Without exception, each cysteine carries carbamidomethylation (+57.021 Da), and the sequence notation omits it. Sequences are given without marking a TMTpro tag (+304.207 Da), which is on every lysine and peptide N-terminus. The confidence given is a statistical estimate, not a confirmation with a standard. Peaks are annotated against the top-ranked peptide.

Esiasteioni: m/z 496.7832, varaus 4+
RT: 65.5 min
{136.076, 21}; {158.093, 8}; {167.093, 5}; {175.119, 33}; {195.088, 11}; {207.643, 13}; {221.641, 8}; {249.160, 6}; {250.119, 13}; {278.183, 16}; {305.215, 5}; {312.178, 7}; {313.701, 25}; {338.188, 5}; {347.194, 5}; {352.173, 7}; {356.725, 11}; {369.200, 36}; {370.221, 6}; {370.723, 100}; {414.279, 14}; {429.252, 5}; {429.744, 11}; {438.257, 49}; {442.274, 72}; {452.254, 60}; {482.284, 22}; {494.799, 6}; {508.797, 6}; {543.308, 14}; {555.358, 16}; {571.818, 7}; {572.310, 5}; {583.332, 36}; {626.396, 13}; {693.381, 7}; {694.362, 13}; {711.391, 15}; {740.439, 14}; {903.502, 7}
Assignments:
136.08  imm(Y)
158.09  y1-NH3+
167.09  int. GH-CO
175.12  y1+
195.09  int. GH
221.64  b1++
278.18  b2++
305.22  whole tag
312.18  y2+
313.70  b3++
347.19  y6-H2O++
352.17  y3-NH3+
369.20  y3+
370.72  b4++
414.28  a1+
442.27  b1+
452.25  b5++
482.28  y4+
508.80  b6++
543.31  b7-H2O++
555.36  b2+
571.82  b8-H2O++
572.31  b8-NH3++
583.33  y5+
626.40  b3+
693.38  y6-H2O+
694.36  y6-NH3+
711.39  y6+
740.44  b4+
903.50  b5+
Leading candidate: HIANYISGIQTIGHR [confident]
Modified residues: only the fixed ones
Calculated mass: 1983.0975 Da
Precursor error: +3.1 ppm
Bond coverage: 12 of 14
Species: Mus musculus
Measured neutral mass: 1983.104 Da
Order not fixed by the main ion series: S7-I9

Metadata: The biological material was derived from Mus musculus. Recorded for this sample: run type: fraction series; material: leukemia cells from xenograft; health: CRLF2-rearranged Ph-like B-cell acute lymphoblastic leukemia; treatment: ruxolitinib in vivo; extract: TiO2 phosphopeptide enrichment; mixed channels: ruxolitinib 0, 3, 7, 28, 56 days in two xenograft models; fraction: 3. The peptides come from proteins digested with trypsin. Instrument: Q Exactive HF (fragmentation by HCD).